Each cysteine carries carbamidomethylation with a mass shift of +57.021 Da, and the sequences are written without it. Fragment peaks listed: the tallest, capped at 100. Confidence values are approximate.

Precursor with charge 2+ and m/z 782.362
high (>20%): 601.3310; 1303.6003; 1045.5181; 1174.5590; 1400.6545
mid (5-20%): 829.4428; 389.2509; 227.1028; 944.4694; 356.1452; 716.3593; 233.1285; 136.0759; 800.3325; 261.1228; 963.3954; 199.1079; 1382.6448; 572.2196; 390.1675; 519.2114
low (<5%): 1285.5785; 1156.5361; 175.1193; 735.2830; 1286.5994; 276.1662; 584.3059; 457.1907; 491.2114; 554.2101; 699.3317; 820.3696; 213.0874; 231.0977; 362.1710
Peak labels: y1 = 175.1193 | y2 = 276.1662 | y3 = 389.2509 | y5 = 601.3310 | y6 = 716.3593 | y7 = 829.4428 | y8 = 944.4694 | y9 = 1045.5181 | y10 = 1174.5590 | y11 = 1303.6003 | y12 = 1400.6545 | b2 = 261.1228 | b3 = 390.1675 | b4 = 519.2114 | b6 = 735.2830 | b8 = 963.3954 | y5-NH3 = 584.3059 | y6-NH3 = 699.3317 | y12-H2O = 1382.6448 | a2 = 233.1285 | a3 = 362.1710 | a4 = 491.2114 | internal PE-CO = 199.1079 | internal DP = 213.0874 | internal PE = 227.1028 | internal ET = 231.0977 | internal PEE = 356.1452 | internal PEET = 457.1907 | internal PEETD = 572.2196 | immonium Y = 136.0759
Peptide call: YPEETDLDPDITR
Probability correct: 99%
Monoisotopic mass: 1562.7100 Da; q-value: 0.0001; Protein match: Maestro heat-like repeat-containing protein family member 1 (LOC113506907, A0A7E5WZ73); Precursor neutral mass: 1562.709 Da; Order not shown by the fragments: P9-D10

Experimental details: Species in the dataset: Spodoptera frugiperda and Trichoplusia ni. Digestion of the proteins employed trypsin. The peak lists were processed by MaxQuant, which moves fragments of known charge to their 1+ m/z.